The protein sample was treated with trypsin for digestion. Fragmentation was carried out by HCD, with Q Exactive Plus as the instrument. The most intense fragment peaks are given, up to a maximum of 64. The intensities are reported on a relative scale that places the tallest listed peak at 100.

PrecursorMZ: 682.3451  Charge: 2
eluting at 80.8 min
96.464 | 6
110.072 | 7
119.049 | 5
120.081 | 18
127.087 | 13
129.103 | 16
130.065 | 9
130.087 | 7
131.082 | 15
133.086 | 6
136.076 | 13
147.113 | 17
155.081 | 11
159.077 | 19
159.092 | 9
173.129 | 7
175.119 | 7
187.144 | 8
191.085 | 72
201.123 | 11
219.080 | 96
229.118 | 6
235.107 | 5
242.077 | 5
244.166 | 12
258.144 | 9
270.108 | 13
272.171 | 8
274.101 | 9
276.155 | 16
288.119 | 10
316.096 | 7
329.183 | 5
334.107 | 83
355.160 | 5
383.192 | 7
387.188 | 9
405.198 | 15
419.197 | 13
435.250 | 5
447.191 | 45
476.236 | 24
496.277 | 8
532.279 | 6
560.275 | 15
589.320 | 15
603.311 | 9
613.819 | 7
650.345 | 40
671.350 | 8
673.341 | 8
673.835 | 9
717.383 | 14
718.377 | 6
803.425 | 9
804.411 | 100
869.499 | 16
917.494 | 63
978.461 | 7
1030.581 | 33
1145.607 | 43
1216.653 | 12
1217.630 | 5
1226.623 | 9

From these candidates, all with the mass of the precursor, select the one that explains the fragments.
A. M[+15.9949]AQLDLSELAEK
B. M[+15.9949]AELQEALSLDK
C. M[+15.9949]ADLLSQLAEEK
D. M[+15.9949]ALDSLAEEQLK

C, which is M[+15.9949]ADLLSQLAEEK.

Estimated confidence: 0.99
Peak assignments: 804.411 y7; 219.080 b2; 334.107 b3; 191.085 a2; 917.494 y8; 447.191 b4; 1145.607 y10; 650.345 precursor-CH4SO²⁺; 1030.581 y9; 476.236 y4; 147.113 y1; 276.155 y2; 129.103 y1-H2O; 405.198 y3; 560.275 b5; 589.320 y5; 717.383 y6; 419.197 a4; 270.108 b3-CH4SO; 1216.653 y11; 155.081 b2-CH4SO; 201.123 internal-LS; 258.144 y2-H2O; 387.188 y3-H2O; 673.835 precursor-NH3²⁺; 673.341 precursor-H2O²⁺; 496.277 b5-CH4SO; 173.129 internal-LS-CO; 316.096 b3-H2O; 383.192 b4-CH4SO; 130.087 y1-NH3; 532.279 a5; 229.118 internal-DL; 329.183 internal-LSQ